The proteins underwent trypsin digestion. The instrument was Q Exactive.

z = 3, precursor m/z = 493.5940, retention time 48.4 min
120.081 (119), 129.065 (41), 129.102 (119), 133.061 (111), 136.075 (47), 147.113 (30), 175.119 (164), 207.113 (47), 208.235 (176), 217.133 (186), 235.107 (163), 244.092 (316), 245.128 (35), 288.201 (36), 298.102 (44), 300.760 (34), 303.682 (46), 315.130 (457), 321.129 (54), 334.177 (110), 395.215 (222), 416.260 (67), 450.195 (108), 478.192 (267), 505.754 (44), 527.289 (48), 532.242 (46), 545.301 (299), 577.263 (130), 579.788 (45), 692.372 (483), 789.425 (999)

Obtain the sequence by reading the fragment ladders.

The 3+ precursor ion, m/z 493.5940, has neutral mass 1477.760 Da.

y ladder (C-terminus first), start = water + proton (19.018):
y1 175.119: +156.101 = R
y2 288.201: +113.082 = L/I
y3 416.260: +128.059 = Q
y4 545.301: +129.041 = E
y5 692.372: +147.071 = F
y6 789.425: +97.053 = P
Taking the last y ion from MH+ leaves 689.34 = a stretch of undetermined residues

From a start of one proton (1.007), the b ions read from the N-terminal end:
b2 244.092: +243.085 = a gap that may be D + Q, or E + N, or G + W (this step gives no order)
b3 315.130: +71.038 = A
b4 478.192: +163.062 = Y
b5 577.263: +99.071 = V

Given the precursor mass, the b ion at 577.263 and the y ion at 789.425 break bonds that are 113.09 apart: L/I

From these steps alone: {243.085}AYVLPFEQLR. Mass does not tell L from I, so L stands for either.

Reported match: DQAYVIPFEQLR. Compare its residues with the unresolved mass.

243.085: DQ, 243.086 by calculation
Peptide mass: 1477.757 Da (calculated).

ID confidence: 99%
Peaks accounted for: imm. F = 120.081, imm. Y = 136.075, y1 = 175.119, internal AY-28 = 207.113, internal PF-28 = 217.133, internal AY = 235.107, b2 = 244.092, internal PF = 245.128, y2 = 288.201, b3-17 = 298.102, b3 = 315.130, internal AYV = 334.177, y6^2 = 395.215, y3 = 416.260, a4 = 450.195, b4 = 478.192, y4-18 = 527.289, y4 = 545.301, b5 = 577.263, y5 = 692.372, y6 = 789.425